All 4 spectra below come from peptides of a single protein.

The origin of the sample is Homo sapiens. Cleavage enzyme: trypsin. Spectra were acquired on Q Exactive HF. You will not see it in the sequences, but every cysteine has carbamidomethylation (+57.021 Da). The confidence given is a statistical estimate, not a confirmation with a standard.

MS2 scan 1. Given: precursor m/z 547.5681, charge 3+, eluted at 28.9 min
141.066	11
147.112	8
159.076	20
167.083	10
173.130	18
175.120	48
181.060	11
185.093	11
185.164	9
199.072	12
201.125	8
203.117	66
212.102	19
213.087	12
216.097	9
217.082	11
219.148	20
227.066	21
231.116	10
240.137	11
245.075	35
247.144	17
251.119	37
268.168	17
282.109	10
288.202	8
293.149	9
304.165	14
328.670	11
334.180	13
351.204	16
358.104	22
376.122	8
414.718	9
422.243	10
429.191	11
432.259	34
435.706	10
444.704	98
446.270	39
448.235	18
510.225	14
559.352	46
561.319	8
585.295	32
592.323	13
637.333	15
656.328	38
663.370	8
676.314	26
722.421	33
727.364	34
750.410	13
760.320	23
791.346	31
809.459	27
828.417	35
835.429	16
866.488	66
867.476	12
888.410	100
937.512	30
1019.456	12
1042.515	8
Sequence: EDMVFMPDEDERK
ID confidence: 0.99
Peaks accounted for: 147.112 is y1, 432.259 is y3, 676.314 is y5, 791.346 is y6, 888.410 is y7, 444.704 is y7^2, 1019.456 is y8, 510.225 is y8^2, 245.075 is b2, 376.122 is b3, 435.706 is y7-18^2, 227.066 is b2-18, 358.104 is b3-18, 217.082 is a2
Another precursor seems to contribute: ASAGSYISALR/2 at m/z 548.29, with 159.076 is b2, 175.120 is y1, 288.202 is y2, 446.270 is y4, 559.352 is y5, 722.421 is y6, 937.512 is y9

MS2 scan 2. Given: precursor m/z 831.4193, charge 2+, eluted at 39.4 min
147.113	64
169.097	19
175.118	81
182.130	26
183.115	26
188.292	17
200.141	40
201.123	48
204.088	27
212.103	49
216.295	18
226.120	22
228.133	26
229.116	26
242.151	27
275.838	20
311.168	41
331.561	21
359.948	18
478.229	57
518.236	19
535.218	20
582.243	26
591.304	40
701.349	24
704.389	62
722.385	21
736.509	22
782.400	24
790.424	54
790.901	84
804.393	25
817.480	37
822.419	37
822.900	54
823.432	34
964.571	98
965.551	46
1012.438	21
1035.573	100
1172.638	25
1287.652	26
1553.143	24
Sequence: QVM(ox)DHAFLLLSSER
ID confidence: 0.99
Peaks accounted for: 175.118 is y1, 478.229 is y4, 591.304 is y5, 704.389 is y6, 817.480 is y7, 1035.573 is y9, 1172.638 is y10, 1287.652 is y11, 228.133 is b2, 311.168 is b3-64, 200.141 is a2, 822.419 is p-18^2, 822.900 is p-17^2

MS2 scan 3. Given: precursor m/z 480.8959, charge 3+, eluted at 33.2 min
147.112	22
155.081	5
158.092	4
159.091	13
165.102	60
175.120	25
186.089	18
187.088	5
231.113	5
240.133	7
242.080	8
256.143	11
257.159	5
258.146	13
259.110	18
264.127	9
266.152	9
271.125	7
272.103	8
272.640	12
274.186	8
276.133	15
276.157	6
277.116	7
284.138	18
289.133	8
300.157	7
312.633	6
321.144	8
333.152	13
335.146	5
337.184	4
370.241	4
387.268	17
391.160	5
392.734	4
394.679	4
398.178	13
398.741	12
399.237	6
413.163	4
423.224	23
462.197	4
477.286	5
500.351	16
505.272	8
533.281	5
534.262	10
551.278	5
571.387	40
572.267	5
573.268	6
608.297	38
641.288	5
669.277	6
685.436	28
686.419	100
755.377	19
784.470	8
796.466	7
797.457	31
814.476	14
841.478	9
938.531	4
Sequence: CKPWNFGQFEK
ID confidence: 0.99
Peaks accounted for: 147.112 is y1, 276.157 is y2, 423.224 is y3, 551.278 is y4, 608.297 is y5, 755.377 is y6, 289.133 is b2, 572.267 is b4, 258.146 is y2-18, 533.281 is y4-18, 534.262 is y4-17, 271.125 is b2-18, 272.103 is b2-17, 669.277 is b5-17, 335.146 is b5-17^2, 462.197 is int. GQFE, 159.091 is imm. W

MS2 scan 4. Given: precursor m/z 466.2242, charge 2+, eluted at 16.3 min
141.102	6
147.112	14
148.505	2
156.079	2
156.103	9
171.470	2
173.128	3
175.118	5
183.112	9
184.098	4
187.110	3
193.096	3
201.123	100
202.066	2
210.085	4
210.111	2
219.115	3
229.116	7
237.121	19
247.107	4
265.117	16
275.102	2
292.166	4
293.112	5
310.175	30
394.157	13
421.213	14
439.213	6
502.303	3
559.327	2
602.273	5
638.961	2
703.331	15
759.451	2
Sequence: DITYEYK
ID confidence: 0.98
Peaks accounted for: 147.112 is y1, 310.175 is y2, 439.213 is y3, 602.273 is y4, 703.331 is y5, 229.116 is b2, 292.166 is y2-18, 421.213 is y3-18, 201.123 is a2, 237.121 is int. TY-28, 247.107 is int. TY-18, 265.117 is int. TY, 275.102 is int. YE-18, 293.112 is int. YE, 394.157 is int. TYE

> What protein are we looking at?
Protein-glutamine gamma-glutamyltransferase 4 (TGM4, P49221).

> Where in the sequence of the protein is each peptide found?
EDMVFMPDEDERK (144-156), CKPWNFGQFEK (176-186), DITYEYK (433-439), QVMDHAFLLLSSER (449-462).

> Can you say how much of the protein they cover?
The sequence coverage is 45 of 684 residues, equal to 7%.